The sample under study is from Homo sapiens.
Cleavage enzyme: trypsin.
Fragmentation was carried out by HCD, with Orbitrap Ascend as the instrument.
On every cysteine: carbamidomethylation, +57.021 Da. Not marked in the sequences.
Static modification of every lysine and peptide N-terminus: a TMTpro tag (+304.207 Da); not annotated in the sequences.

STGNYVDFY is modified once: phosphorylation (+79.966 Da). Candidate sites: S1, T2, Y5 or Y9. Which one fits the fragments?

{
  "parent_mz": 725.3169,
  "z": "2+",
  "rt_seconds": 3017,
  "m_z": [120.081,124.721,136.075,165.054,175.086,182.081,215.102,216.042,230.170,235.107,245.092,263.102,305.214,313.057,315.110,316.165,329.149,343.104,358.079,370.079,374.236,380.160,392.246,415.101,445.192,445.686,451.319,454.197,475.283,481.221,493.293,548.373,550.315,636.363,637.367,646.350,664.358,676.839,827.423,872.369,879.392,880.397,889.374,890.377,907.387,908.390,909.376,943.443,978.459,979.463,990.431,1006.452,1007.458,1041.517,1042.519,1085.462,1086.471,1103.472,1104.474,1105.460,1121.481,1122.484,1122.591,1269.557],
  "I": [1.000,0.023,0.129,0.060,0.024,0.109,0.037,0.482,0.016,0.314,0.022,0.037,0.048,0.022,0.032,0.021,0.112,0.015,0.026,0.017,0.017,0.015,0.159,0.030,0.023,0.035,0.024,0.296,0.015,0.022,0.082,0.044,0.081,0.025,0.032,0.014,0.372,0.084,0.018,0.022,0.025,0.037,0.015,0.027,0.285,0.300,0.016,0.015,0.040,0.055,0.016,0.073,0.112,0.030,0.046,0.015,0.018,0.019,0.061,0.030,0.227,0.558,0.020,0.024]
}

What is seen for b2+ at 493.293, b3+ at 550.315 and b4+ at 664.358 fits Y5 and does not fit T2. When tested against b1+ at 392.246, b2+ at 493.293 and b4+ at 664.358, the placement at Y5 holds and the placement at S1 does not. y2+ at 329.149, b5+ at 907.387 and b7+ at 1121.481: consistent with Y5, not with Y9. The site of modification is Y5; the peptide is STGNY[+79.9663]VDFY.

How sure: firm, 99%
Peak identities: 120.081 imm(F), 136.075 imm(Y), 182.081 y1+, 215.102 internal-VD, 216.042 imm(Y(ph)), 235.107 internal-DF-CO, 263.102 internal-DF, 305.214 whole tag, 315.110 internal-Y[+79.9663]V-CO, 329.149 y2+, 343.104 internal-Y[+79.9663]V, 358.079 internal-NY[+79.9663], 392.246 b1+, 415.101 internal-GNY[+79.9663], 475.283 b2-H2O+, 493.293 b2+, 550.315 b3+, 636.363 a4+, 646.350 b4-H2O+, 664.358 b4+, 879.392 a5+, 889.374 b5-H2O+, 907.387 b5+, 908.390 b5+ isotope, 978.459 a6+, 1006.452 b6+, 1103.472 b7-H2O+, 1121.481 b7+